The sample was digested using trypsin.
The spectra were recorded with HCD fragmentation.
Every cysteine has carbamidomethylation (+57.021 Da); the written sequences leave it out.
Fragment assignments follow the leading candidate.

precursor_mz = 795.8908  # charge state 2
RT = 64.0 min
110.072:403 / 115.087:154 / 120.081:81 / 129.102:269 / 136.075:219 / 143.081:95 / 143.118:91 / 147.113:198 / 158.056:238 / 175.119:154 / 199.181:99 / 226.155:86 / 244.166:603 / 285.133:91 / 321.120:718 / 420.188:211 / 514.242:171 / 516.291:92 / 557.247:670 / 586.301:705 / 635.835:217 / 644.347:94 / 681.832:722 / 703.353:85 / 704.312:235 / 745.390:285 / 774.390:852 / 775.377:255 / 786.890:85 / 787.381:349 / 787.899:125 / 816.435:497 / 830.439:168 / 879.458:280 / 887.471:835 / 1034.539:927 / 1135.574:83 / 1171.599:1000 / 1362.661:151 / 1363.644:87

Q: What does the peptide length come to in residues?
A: Residue count: 13.

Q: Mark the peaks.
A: [(110.072, "immonium H"), (115.087, "int. AA-28"), (120.081, "immonium F"), (136.075, "immonium Y"), (143.081, "int. AA"), (158.056, "b1"), (175.119, "y1"), (285.133, "int. HF"), (321.120, "b2"), (420.188, "b3"), (516.291, "y4"), (557.247, "b4"), (586.301, "y10^2"), (635.835, "y11^2"), (644.347, "y5"), (704.312, "b5"), (745.390, "y6"), (786.890, "prec-18^2"), (787.381, "prec-17^2"), (816.435, "y7"), (887.471, "y8"), (1034.539, "y9"), (1171.599, "y10")]

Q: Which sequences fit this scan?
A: [Carbamyl]-NYVHFAATQVQNR
Confidence in the match: 99%